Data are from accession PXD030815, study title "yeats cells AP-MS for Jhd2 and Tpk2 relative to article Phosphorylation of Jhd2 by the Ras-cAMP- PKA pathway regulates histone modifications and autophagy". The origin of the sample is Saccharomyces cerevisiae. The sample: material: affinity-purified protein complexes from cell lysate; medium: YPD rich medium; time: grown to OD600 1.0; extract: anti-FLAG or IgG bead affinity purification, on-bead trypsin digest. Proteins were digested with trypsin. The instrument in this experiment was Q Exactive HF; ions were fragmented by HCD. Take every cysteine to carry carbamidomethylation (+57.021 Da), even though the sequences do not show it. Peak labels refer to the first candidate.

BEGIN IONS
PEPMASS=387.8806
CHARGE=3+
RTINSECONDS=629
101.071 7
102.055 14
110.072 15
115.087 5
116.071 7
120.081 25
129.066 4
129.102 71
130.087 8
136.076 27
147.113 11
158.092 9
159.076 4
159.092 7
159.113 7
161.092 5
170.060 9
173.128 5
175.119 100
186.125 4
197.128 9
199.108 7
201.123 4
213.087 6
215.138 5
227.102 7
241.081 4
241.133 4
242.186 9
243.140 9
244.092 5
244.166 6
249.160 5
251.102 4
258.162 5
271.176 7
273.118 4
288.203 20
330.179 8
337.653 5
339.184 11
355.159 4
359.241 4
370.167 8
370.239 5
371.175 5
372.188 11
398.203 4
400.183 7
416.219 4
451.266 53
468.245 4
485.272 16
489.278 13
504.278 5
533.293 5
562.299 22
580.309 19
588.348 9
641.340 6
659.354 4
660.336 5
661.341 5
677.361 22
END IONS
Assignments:
y1: 175.119
y3: 451.266
Imm-Y: 136.076
y4-H2O: 562.299
y5: 677.361
y2: 288.203
y4: 580.309
b4: 485.272
Imm-E: 102.055
y5^2: 339.184
internal KQD: 372.188
b2: 242.186
b4^2: 243.140
y1-NH3: 158.092
y5-H2O^2: 330.179
internal PE-CO: 199.108
internal PE: 227.102
y2-NH3: 271.176
Imm-Q: 101.071
internal DP: 213.087
internal QD: 244.092
y5-NH3: 660.336
b4-NH3: 468.245
y5-H2O: 659.354
Peptide: LKQDPEYLR, probability 95%
Molecular formula: C52H84N14O16
Precursor error: +0.9 ppm
Explained intensity: 55%
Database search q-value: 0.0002
Protein's organism: Saccharomyces cerevisiae
Measured neutral mass: 1160.620 Da